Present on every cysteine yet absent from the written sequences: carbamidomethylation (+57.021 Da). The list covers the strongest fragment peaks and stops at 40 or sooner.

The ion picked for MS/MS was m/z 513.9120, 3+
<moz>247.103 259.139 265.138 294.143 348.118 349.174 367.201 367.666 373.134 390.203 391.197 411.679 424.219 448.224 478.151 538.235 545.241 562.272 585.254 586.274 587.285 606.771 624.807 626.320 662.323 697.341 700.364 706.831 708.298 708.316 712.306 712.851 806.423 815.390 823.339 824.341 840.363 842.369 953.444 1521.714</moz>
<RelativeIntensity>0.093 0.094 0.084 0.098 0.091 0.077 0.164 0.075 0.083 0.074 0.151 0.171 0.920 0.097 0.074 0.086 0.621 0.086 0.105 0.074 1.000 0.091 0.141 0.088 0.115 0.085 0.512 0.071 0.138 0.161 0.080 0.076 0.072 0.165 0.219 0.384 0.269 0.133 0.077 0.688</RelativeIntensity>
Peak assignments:
367.201 y3 +GYK
424.219 y4 +G
587.285 y5 +Y
294.143 y5^2
700.364 y6 +L
815.390 y7 +D
624.807 y10^2 +RNY
448.224 b3 +QYR
562.272 b4 +N
840.363 b6 +YD
953.444 b7 +L
538.235 y9-17^2
697.341 y11-18^2
545.241 b4-17
708.316 b5-17
823.339 b6-17
411.679 b6-18^2
606.771 b10-18^2
391.197 internal LYGG
Top candidate: QYRNYDLYGGYK
Confidence in the match: 99%
Mass error: -0.8 ppm
Explained intensity: 65%
Bond coverage: 8 of 11
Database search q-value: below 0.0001
Precursor neutral mass: 1538.714 Da
Order taken from the database: Q1-Y2, G10-K12

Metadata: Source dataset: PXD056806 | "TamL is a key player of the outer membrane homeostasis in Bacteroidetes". The sample under study is from Flavobacterium johnsoniae. Outer membrane or OMV proteins digested by FASP with trypsin; nanoLC (C18 Aurora 25 cm, 60 min gradient) on timsTOF Pro with DDA-PASEF. Experimental condition: medium: CYE medium. Digest: trypsin. Run on timsTOF Pro.